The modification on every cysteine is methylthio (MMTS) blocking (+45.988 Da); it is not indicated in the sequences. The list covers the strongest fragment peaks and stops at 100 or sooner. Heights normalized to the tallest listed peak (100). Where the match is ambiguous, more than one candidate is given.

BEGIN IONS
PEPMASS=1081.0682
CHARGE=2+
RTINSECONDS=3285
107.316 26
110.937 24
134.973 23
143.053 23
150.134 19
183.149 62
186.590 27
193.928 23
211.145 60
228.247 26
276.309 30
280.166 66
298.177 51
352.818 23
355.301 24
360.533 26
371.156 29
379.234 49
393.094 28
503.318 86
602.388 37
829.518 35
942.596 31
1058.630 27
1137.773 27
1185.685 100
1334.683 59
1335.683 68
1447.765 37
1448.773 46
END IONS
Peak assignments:
mz,ion
503.318,y5
602.388,y6
829.518,y8
942.596,y9
1185.685,y12
1334.683,y13
1447.765,y14
280.166,int(PLS-H2O)
298.177,int(PLS)
1335.683,y13 iso1
1448.773,y14 iso1
Assignment: DTTPLSVLCGADIQVVSVGIK, 0.90
Formula: C93H161N23O31S2
Calculated monoisotopic mass: 2160.1170 Da
Precursor mass error: +2.2 ppm
Matched intensity: 52%
Cleavages seen: 7 of 20
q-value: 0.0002
Measured neutral mass: 2160.122 Da

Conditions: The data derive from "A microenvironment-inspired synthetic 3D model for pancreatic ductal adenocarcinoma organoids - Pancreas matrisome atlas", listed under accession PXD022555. Taxon: Mus musculus. Sample conditions: strain: C57BL/6; material: pancreas; health: normal; extract: extracellular matrix proteins. enzyme=trypsin. Instrument | Q Exactive HF-X.